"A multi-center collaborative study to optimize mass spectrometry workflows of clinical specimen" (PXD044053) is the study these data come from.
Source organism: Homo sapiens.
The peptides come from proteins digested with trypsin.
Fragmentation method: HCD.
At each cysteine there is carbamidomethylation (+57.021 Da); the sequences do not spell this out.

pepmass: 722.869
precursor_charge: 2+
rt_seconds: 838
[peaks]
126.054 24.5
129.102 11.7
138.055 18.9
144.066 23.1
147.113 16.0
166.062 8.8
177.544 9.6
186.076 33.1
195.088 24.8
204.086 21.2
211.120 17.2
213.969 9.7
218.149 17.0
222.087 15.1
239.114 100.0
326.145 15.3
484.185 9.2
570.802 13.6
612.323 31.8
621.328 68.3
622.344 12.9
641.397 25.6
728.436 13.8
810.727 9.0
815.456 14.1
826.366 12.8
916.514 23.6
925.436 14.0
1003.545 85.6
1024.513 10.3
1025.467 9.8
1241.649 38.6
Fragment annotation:
* 147.11 = y1 +K
* 218.15 = y2 +A
* 641.40 = y6
* 728.44 = y7 +S
* 815.46 = y8 +S
* 916.51 = y9 +T
* 1003.55 = y10 +S
* 570.80 = y11^2 +H
* 239.11 = b2 +TH
* 326.15 = b3 +S
* 826.37 = b8
* 925.44 = b9 +V
* 1024.51 = b10 +V
* 129.10 = y1-H2O
* 211.12 = a2
* 138.06 = oxonium HexNAc fragment
* 144.07 = oxonium HexNAc fragment
* 186.08 = oxonium HexNAc-H2O
* 204.09 = oxonium HexNAc
* 621.33 = Y0^2
* 1241.65 = Y0
Candidate: THSTSSPQVVAK and O-linked sugar of composition HexNAc1 (+203.079 Da), position not fixed by the fragments
Chance of being right: 90%
Measured neutral mass: 1443.723 Da